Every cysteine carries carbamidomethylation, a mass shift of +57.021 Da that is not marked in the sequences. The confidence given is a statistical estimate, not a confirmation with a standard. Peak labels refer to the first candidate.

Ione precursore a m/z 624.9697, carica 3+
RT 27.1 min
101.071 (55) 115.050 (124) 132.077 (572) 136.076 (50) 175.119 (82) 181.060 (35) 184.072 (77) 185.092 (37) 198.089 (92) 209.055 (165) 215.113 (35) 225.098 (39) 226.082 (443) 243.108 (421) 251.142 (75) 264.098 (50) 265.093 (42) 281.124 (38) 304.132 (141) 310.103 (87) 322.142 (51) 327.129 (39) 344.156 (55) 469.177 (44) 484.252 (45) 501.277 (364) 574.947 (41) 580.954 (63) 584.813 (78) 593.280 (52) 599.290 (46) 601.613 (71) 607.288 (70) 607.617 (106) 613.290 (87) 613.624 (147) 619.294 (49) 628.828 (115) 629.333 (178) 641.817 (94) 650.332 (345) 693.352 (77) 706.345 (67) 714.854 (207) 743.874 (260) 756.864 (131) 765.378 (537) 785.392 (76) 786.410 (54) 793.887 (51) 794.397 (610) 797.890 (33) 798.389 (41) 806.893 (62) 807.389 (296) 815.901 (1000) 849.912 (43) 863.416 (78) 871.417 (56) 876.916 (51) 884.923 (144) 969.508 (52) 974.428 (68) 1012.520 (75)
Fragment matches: 175.119 y1 +R; 501.277 y4 +PQT; 251.142 y4 2+; 1012.520 y8; 584.813 y9 2+ +R; 650.332 y10 2+ +M; 714.854 y11 2+ +E; 765.378 y12 2+ +T; 815.901 y13 2+ +T; 243.108 b2 +NQ; 344.156 b3 +T; 484.252 y4-NH3; 613.290 y5-NH3; 641.817 y10-NH3 2+; 706.345 y11-NH3 2+; 756.864 y12-NH3 2+; 806.893 y13-H2O 2+; 807.389 y13-NH3 2+; 871.417 y14-NH3 2+; 225.098 b2-H2O; 226.082 b2-NH3; 327.129 b3-NH3; 215.113 a2; 619.294 p-NH3 3+; 101.071 imm(Q)
Candidates, best first:
  NQTTEMRPERQ(+0.98)PQTR (prob. 95%)
Modified residues: deamidation on Q11
Elemental formula: C74H125N27O28S
Calculated mass: 1871.8908 Da
Mass error: -1.9 ppm
Intensity explained: 53%
Bond coverage: 8 of 14
Protein match: Cornulin (CRNN, Q9UBG3)
Protein positions: 201-215

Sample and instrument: The sample is from Homo sapiens. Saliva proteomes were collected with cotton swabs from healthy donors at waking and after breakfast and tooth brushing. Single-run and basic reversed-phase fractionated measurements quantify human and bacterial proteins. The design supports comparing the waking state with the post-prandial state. The sample: material: saliva; clinical group: healthy; fraction: 7. Digest: trypsin. Precursor fragmentation: HCD.